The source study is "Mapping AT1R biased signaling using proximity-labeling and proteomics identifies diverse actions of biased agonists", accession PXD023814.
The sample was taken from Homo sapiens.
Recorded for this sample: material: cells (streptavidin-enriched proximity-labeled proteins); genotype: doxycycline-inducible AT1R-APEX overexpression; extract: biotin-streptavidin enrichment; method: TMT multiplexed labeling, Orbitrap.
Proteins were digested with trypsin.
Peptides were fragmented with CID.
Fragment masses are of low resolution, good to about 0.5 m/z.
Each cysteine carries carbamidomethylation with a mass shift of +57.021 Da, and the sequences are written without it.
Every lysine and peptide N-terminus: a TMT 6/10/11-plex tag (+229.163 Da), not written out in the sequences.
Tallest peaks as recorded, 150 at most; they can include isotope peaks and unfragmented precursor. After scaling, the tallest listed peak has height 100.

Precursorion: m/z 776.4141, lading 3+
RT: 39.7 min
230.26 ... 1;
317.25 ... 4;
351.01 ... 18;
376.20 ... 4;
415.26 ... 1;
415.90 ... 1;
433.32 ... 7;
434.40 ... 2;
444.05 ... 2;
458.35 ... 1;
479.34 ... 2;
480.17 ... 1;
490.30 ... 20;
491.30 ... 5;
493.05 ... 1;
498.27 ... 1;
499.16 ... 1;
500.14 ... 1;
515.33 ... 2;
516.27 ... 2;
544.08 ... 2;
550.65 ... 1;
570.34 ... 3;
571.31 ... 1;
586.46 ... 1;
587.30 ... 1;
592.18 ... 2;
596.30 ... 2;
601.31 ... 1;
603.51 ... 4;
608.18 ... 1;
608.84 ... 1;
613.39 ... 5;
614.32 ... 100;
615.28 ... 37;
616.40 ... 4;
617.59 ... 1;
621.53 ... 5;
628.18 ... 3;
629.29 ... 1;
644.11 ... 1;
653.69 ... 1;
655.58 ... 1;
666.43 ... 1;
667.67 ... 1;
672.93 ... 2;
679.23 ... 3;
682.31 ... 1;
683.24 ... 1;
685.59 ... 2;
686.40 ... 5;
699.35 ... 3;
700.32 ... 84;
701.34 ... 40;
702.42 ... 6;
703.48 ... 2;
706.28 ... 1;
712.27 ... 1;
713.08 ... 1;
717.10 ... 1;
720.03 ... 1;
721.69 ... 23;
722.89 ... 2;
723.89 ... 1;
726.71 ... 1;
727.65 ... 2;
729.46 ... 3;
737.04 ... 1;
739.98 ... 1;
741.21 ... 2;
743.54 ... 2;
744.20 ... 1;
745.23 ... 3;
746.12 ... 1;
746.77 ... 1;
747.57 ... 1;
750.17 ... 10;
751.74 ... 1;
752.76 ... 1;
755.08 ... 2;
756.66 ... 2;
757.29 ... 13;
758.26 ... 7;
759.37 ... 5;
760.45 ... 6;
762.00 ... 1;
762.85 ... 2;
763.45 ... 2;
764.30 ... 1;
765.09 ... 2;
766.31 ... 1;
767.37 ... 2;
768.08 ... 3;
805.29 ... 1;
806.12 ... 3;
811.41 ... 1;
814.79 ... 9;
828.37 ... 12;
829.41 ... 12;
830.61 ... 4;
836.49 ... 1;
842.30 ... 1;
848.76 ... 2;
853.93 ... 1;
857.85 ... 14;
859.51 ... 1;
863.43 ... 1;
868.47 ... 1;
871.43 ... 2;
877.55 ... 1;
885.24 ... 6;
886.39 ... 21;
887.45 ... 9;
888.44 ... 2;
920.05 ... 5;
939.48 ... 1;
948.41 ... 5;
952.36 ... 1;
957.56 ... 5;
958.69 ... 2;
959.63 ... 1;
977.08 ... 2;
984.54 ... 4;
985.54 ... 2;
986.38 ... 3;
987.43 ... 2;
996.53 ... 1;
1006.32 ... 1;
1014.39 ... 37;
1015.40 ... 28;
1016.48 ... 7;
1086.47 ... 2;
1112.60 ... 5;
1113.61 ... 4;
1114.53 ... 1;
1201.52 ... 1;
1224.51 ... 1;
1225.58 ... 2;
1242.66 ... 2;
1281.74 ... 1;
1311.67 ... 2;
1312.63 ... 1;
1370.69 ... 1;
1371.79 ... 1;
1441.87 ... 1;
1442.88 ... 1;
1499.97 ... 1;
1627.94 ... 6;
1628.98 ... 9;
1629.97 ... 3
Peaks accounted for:
- b1, 317.25
- y5²⁺, 351.01
- y1, 376.20
- y2, 433.32
- y2 M+1, 434.40
- y8²⁺, 479.34
- y3, 490.30
- y3 M+1, 491.30
- y9²⁺, 544.08
- b4-H2O, 596.30
- y4, 603.51
- b4, 614.32
- b4 M+1, 615.28
- b9²⁺, 621.53
- y5, 700.32
- y5 M+1, 701.34
- b11²⁺, 721.69
- b12²⁺, 750.17
- b13²⁺, 814.79
- y6, 829.41
- y6 M+1, 830.61
- y14²⁺, 857.85
- b6, 871.43
- y7, 886.39
- y7 M+1, 887.45
- b7, 984.54
- b7 M+1, 985.54
- b8, 1112.60
- b8 M+1, 1113.61
Call: SPTVPCLQEEAGEPLGGK (0.99)
Theoretical neutral mass: 2326.2244 Da
Cleavages seen: 14 of 17
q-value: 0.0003
Taxon: Homo sapiens
Order not fixed by the main ion series: P2-V4, P5-C6